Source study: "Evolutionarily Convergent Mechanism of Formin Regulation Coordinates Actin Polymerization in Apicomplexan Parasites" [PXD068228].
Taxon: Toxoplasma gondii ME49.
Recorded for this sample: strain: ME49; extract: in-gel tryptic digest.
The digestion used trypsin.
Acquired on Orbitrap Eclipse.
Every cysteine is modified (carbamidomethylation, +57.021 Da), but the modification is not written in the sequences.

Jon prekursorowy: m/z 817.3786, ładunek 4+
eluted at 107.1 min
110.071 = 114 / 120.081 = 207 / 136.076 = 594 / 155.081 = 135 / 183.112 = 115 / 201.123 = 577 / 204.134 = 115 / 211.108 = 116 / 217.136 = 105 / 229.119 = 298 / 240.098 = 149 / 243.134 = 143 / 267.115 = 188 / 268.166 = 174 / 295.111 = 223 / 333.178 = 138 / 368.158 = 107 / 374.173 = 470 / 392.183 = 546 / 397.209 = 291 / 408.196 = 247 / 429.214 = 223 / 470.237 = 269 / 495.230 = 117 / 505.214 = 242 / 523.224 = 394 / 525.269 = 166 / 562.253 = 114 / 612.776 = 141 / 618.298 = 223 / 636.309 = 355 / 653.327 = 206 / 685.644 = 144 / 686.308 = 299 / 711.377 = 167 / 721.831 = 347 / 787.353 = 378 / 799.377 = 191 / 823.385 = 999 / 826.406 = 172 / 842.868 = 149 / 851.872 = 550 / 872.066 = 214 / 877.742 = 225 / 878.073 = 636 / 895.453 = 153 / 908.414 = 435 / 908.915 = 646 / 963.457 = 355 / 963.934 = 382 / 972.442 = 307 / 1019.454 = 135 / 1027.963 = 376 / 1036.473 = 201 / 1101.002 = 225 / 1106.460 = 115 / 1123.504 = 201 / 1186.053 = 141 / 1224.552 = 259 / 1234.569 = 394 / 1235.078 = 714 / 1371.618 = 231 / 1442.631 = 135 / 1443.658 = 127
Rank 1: EVYMIYPGLEQQLEMAFTCHDLQHEGK
Confidence: near certain, 99%
PTMs: only the fixed ones | Theoretical neutral mass: 3265.4882 Da | Cleavages seen: 22 of 26 | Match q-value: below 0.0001 | Source protein: Uncharacterized protein (TGME49_313380, A0A125YKB4) | Position in protein: 16-42 | Protein's organism: Toxoplasma gondii
Explained peaks: 204.134 = y2 +GK; 333.178 = y3 +E; 470.237 = y4 +H; 711.377 = y6 +LQ; 826.406 = y7 +D; 963.457 = y8 +H; 1123.504 = y9 +C; 562.253 = y9++; 1224.552 = y10 +T; 612.776 = y10++; 1371.618 = y11 +F; 686.308 = y11++; 721.831 = y12++ +A; 787.353 = y13++ +M; 851.872 = y14++ +E; 908.414 = y15++ +L; 972.442 = y16++ +Q; 1036.473 = y17++ +Q; 1101.002 = y18++ +E; 1186.053 = y20++ +GL; 1234.569 = y21++ +P; 823.385 = y21+++; 877.742 = y22+++ +Y; 229.119 = b2 +EV; 392.183 = b3 +Y; 523.224 = b4 +M; 636.309 = b5 +I; 799.377 = b6 +Y; 1106.460 = y9-NH3; 842.868 = y14-H2O++; 963.934 = y16-NH3++; 1027.963 = y17-NH3++; 211.108 = b2-H2O; 374.173 = b3-H2O; 505.214 = b4-H2O; 618.298 = b5-H2O; 201.123 = a2; 495.230 = a4; 155.081 = internal PG; 243.134 = internal LE; 267.115 = internal YM-CO; 268.166 = internal PGL; 295.111 = internal YM; 397.209 = internal PGLE; 408.196 = internal YMI; 525.269 = internal PGLEQ; 653.327 = internal PGLEQQ; 110.071 = immonium H; 120.081 = immonium F; 136.076 = immonium Y; 878.073 = y22+++ M+1; 908.915 = y15++ M+1; 1235.078 = y21++ M+1